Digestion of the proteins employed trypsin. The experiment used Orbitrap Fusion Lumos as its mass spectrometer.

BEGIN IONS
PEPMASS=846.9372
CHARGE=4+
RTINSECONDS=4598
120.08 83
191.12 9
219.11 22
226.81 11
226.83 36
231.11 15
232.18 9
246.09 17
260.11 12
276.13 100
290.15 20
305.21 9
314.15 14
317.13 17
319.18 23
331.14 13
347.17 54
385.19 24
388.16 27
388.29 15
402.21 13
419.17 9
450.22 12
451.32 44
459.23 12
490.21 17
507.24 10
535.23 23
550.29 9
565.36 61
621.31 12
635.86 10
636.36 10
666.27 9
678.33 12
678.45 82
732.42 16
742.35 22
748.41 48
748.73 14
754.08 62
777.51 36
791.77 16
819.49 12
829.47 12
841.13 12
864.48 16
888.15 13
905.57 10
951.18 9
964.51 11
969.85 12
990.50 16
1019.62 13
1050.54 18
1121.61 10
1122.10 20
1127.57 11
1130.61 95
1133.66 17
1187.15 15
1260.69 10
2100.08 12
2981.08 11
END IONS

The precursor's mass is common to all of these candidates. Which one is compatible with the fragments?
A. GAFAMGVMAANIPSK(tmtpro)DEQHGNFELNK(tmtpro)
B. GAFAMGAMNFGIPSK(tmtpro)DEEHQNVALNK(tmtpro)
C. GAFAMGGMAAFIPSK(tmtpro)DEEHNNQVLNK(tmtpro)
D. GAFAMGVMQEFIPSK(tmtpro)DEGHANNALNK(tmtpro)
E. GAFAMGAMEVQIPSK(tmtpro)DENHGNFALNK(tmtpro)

The answer is C. How many b and y ions does each candidate match? 7 for A, 7 for B, 19 for C, 7 for D and 7 for E.

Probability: 98%
Fragment annotation: 276.13 (b3), 1130.61 (y14++), 120.08 (imm(F)), 678.45 (y3), 754.08 (y14+++), 565.36 (y2), 347.17 (b4), 451.32 (y1), 777.51 (y4), 535.23 (b6), 319.18 (a4), 219.11 (int. AF), 1122.10 (y14-NH3++), 290.15 (int. AFA), 317.13 (int. AMGG), 246.09 (int. MGG), 1133.66 (y7), 732.42 (int. PSK(tmtpro)D), 864.48 (y17+++), 791.77 (y15+++), 990.50 (int. PSK(tmtpro)DEE), 1187.15 (y15++), 331.14 (int. GMAA), 1019.62 (y6), 888.15 (y18+++), 260.11 (int. AMG), 969.85 (y21+++), 1260.69 (y16++), 905.57 (y5), 507.24 (a6), 636.36 (y8++ M+1), 635.86 (y8++), 1121.61 (y14-H2O++), 191.12 (int. AF-CO), 305.21 (cleaved tag)